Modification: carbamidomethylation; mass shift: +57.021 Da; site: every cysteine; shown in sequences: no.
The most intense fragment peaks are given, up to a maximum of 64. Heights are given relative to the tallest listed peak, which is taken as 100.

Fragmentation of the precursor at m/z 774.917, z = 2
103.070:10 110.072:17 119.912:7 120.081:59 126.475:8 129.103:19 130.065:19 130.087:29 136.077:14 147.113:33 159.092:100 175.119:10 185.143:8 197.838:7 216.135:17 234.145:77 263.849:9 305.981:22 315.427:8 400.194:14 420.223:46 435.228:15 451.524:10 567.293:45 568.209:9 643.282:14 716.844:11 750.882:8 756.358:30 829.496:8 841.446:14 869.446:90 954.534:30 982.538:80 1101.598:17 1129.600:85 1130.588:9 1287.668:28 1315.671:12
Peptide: RQDNEILIFWSK - 0.90
PTMs: none
Formula: C71H109N19O20
Theoretical neutral mass: 1547.8096 Da
Matched intensity: 78%
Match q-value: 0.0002
Organism: Homo sapiens
Residues whose order the peaks leave open: R1-D3, N4-E5
Identified fragments: y1 147.113; y2 234.145; y3 420.223; y4 567.293; b3 400.194; b5 643.282; b6 756.358; b7 869.446; b7 2+ 435.228; b8 982.538; b9 1129.600; b10 1315.671; y1-H2O 129.103; y1-NH3 130.087; y2-H2O 216.135; a8 954.534; a9 1101.598; imm. F 120.081; imm. W 159.092

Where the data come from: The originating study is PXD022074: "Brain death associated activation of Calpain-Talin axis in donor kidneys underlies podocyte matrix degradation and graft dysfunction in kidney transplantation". Species: Homo sapiens. The sample: run type: fraction series; material: kidney cortex biopsy, pooled; fraction: gel slice 19. Digestion of the proteins employed trypsin. Spectra from Q Exactive HF.